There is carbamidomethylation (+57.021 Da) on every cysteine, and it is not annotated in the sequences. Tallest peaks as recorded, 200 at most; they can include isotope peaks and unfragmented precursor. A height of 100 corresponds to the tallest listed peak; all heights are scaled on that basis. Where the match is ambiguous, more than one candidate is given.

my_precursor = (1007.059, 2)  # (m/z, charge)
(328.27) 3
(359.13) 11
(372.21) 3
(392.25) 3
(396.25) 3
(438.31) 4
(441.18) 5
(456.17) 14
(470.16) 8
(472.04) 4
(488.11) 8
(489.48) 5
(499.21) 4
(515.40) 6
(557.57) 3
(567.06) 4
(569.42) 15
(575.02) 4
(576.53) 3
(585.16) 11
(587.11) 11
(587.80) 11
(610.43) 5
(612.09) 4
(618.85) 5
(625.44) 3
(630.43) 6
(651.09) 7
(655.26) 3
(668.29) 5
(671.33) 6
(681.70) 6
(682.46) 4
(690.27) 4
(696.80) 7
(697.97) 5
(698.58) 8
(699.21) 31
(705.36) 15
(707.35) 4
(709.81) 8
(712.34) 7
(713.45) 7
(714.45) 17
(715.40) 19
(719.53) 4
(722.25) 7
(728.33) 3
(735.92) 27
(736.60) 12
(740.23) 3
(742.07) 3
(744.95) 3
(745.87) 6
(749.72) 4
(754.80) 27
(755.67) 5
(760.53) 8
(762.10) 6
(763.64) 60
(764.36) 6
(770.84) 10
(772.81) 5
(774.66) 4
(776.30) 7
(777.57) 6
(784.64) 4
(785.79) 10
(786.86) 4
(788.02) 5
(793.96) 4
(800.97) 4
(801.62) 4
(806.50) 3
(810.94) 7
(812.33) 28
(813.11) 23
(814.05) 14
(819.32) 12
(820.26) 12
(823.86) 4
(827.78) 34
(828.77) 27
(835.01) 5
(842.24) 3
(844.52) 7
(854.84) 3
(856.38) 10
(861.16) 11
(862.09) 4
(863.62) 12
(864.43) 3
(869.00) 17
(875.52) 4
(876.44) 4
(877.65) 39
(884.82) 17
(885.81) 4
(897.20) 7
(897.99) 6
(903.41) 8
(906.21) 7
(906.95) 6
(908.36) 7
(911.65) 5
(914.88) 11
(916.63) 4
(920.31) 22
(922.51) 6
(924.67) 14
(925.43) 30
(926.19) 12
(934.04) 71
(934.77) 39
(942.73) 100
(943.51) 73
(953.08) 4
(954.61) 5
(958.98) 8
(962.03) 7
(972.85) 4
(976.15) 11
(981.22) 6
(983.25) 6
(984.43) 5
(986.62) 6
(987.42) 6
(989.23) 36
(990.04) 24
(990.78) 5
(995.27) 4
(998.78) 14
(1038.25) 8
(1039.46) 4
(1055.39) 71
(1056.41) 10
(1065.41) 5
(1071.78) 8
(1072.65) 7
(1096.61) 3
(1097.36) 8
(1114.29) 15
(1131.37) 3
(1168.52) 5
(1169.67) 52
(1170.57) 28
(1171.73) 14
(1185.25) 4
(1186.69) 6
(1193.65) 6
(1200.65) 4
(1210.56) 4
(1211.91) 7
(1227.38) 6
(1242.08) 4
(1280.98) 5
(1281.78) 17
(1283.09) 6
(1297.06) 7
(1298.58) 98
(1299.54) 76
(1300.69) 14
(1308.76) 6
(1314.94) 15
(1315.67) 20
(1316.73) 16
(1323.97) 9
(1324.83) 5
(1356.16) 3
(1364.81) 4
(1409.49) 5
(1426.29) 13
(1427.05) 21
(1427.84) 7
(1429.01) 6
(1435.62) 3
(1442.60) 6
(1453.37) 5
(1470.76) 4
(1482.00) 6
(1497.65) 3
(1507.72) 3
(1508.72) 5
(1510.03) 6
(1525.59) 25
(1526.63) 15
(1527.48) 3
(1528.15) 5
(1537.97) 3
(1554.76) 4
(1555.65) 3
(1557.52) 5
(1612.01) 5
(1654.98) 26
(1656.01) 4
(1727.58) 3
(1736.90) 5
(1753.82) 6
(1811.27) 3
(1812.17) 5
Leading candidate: ALQTERNELNEKVEVLK
Probability correct: 99%
Modifications: none
Formula: C86H149N25O30
Cleavages seen: 12 of 16
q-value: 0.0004
Observed mass: 2012.103 Da
Residues the ladder does not order: A1-L2, Q3-E5, E8-L9
Marked peaks:
- y(3), 359.13
- y(4), 488.11
- y(5), 587.11
- y(6), 715.40
- y(7), 844.52
- y(10), 1200.65
- y(12), 1470.76
- y(12) 2+, 735.92
- y(15) 2+, 914.88
- b(6), 699.21
- b(9), 1055.39
- b(10), 1169.67
- b(11), 1298.58
- b(13), 1525.59
- b(13) 2+, 763.64
- b(14), 1654.98
- b(14) 2+, 827.78
- b(15), 1753.82
- b(15) 2+, 877.65
- b(16) 2+, 934.04
- b(4)-H2O, 396.25
- b(8)-NH3, 925.43
- b(13)-H2O, 1507.72
- b(13)-NH3, 1508.72
- b(15)-NH3, 1736.90
- a(6), 671.33
- b(9) iso1, 1056.41
- b(10) iso1, 1170.57
- b(11) iso1, 1299.54
- b(13) iso1, 1526.63
- b(14) iso1, 1656.01

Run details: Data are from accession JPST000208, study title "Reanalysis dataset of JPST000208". The specimen is from Homo sapiens. The sample: material: cultured cells; health: colorectal cancer; mixed cell lines: SW480 (non-metastatic) and SW620 (metastatic). Proteolytic enzyme: trypsin. Data acquired on LTQ Orbitrap Velos. Fragments were measured at unit resolution, so match them within 0.5 m/z.